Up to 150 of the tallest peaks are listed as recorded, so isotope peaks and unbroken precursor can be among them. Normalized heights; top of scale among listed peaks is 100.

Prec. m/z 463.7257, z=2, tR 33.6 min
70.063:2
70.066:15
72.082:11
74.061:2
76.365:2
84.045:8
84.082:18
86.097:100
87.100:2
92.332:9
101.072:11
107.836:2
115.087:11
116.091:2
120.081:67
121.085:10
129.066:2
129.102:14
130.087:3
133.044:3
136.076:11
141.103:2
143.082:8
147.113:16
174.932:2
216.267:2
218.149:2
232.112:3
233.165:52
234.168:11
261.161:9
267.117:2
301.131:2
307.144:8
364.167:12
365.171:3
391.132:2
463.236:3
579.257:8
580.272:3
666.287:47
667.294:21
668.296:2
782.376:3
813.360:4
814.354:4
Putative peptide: LFSSQGC(+57.02)K - 99%
Modified residues: carbamidomethylation on C7
Chemical formula: C39H63N11O13S
Calculated monoisotopic mass: 925.4328 Da
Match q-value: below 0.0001
Protein match: Torsin-3A (Tor3a, Q9ER38)
Protein positions: 367-374
Protein's organism: Mus musculus
Observed mass: 925.437 Da
What each peak is:
| m/z | ion |
|---|---|
| 86.097 | L/I immonium |
| 120.081 | F immonium |
| 233.165 | a2 |
| 666.287 | y6 |
| 667.294 | y6 iso1 |
| 84.082 | K-NH3 immonium |
| 147.113 | y1 |
| 129.102 | y1-H2O |
| 364.167 | y3 |
| 234.168 | a2 iso1 |
| 101.072 | Q immonium |
| 121.085 | F immonium iso1 |
| 261.161 | b2 |
| 307.144 | y2 |
| 579.257 | y5 |
| 84.045 | Q-NH3 immonium |
| 813.360 | y7 |
| 365.171 | y3 iso1 |
| 130.087 | y1-NH3 |
| 133.044 | C(cam) immonium |
| 668.296 | y6 iso2 |
| 87.100 | L/I immonium iso1 |

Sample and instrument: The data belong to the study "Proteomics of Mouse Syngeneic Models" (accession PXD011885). Source species: Mus musculus. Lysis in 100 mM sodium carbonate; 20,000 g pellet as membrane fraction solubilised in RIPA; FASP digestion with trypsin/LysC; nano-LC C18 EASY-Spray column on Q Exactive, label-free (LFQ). Experimental condition: strain: RENCA; tumor type: renal cancer; extract: membrane-enriched fraction. The proteins underwent trypsin digestion. Mass spectrometer: Q Exactive. Fragmentation method: HCD.